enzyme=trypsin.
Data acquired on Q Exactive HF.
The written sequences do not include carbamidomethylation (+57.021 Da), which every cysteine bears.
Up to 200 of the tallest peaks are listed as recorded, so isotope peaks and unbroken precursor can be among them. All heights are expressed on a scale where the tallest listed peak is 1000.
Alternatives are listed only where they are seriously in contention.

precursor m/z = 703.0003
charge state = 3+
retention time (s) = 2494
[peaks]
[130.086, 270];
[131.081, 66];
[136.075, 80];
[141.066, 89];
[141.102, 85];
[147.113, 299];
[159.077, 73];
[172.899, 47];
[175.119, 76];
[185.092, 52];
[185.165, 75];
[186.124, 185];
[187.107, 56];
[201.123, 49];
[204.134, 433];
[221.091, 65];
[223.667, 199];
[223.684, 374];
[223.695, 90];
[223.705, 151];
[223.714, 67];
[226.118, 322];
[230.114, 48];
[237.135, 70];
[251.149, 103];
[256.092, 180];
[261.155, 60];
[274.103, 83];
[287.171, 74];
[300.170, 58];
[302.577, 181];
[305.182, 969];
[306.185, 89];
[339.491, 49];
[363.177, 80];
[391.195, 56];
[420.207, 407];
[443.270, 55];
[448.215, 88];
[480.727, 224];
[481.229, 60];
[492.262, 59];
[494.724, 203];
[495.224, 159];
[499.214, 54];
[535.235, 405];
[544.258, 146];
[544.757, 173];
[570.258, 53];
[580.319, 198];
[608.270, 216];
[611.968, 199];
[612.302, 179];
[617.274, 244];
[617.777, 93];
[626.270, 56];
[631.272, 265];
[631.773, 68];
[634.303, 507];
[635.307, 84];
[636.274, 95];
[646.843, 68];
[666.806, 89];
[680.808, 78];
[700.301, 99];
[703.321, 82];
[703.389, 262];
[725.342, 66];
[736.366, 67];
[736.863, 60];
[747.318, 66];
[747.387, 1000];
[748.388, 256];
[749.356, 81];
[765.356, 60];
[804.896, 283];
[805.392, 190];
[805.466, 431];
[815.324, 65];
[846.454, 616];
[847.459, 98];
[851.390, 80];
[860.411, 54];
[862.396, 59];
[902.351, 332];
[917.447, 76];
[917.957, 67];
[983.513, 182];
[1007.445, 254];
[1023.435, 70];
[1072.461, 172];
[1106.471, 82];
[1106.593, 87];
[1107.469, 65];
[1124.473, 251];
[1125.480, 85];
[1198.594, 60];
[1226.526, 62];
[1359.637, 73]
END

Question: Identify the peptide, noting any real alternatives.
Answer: ASDPQHLCNTHVIVDDTGK (prob. 0.99)

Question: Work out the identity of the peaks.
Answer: 747.387 = y7; 305.182 = y3; 846.454 = y8; 634.303 = y6; 204.134 = y2; 420.207 = y4; 535.235 = y5; 226.118 = internal PQ; 147.113 = y1; 804.896 = y14++; 130.086 = y1-NH3; 631.272 = b11++; 748.388 = y7 isotope; 1124.473 = b10; 617.274 = y6-NH3; 611.968 = y16+++; 805.392 = y14++ isotope; 186.124 = y2-H2O; 983.513 = y9; 256.092 = b3-H2O; 612.302 = y16+++ isotope; 251.149 = internal HL; 847.459 = y8 isotope; 636.274 = b6; 306.185 = y3 isotope; 141.066 = b2-H2O; 1125.480 = b10 isotope; 635.307 = y6 isotope; 274.103 = b3; 1106.471 = b10-H2O; 749.356 = b7; 363.177 = internal PQH; 680.808 = b12++; 917.447 = y16++; 287.171 = y3-H2O; 159.077 = b2; 1023.435 = b9; 237.135 = internal HV; 631.773 = b11++ isotope; 917.957 = y16++ isotope; 736.366 = y13++; 131.081 = a2; 1107.469 = b10-H2O isotope; 1198.594 = y11; 736.863 = y13++ isotope; 492.262 = y9++; 187.107 = y2-NH3; 499.214 = b5; 860.411 = y15-NH3++